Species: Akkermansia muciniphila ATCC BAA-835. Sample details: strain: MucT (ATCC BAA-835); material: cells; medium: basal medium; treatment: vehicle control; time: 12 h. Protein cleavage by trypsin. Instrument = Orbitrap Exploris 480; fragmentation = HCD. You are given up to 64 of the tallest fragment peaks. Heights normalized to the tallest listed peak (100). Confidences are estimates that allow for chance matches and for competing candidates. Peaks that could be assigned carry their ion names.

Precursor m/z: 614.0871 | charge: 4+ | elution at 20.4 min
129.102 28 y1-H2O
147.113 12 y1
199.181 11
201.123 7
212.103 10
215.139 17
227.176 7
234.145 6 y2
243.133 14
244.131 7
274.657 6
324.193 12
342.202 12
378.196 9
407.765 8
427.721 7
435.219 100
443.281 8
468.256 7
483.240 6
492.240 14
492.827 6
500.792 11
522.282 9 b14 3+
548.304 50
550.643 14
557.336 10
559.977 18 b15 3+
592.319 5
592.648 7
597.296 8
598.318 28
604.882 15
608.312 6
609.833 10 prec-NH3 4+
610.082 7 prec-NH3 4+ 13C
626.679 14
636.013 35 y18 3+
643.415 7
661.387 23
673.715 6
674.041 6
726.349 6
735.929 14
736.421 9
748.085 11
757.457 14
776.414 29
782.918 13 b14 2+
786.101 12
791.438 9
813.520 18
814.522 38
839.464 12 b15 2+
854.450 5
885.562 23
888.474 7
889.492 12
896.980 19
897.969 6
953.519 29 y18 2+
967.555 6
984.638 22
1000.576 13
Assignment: SKGQFYTPAEVSRLIAAVIGMSK
Confidence in the match: 0.60
Next best: other 0.40
Neutral mass: 2452.319 Da